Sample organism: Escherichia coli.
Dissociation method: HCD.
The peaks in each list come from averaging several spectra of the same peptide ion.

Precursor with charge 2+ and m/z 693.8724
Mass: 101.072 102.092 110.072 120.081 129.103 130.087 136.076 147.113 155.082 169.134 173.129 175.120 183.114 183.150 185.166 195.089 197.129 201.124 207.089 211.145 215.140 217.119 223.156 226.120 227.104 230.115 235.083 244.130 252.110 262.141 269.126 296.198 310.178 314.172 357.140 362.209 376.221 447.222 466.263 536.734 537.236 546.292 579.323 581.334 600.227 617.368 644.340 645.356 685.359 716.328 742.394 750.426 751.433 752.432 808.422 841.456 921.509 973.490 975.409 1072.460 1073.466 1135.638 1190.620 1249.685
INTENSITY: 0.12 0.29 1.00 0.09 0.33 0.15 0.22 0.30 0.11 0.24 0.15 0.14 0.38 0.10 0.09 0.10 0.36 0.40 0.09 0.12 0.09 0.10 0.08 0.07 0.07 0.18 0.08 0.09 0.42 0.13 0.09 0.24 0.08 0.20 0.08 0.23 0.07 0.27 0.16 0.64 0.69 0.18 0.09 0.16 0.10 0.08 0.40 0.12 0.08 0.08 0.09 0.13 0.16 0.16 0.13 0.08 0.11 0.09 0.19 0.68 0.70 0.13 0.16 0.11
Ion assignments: y1 = 147.113, y2 = 262.141, y4 = 447.222, y5 = 546.292, y6 = 645.356, y7 = 808.422, y8 = 921.509, y10 = 1135.638, y11 = 1249.685, b2 = 252.110, b5 = 579.323, b6 = 742.394, b7 = 841.456, y1-H2O = 129.103, y1-NH3 = 130.087, y2-H2O = 244.130, b2-NH3 = 235.083, parent-NH3(2+) = 685.359, int. YVV = 362.209, int. LYV = 376.221, Imm-Q = 101.072, Imm-H = 110.072, Imm-Y = 136.076
Likeliest peptide: HNTLLYVVGQDK
Confidence in the match: very strong
PTMs: none
Calculated monoisotopic mass: 1385.7303 Da
Bond coverage: 9 of 11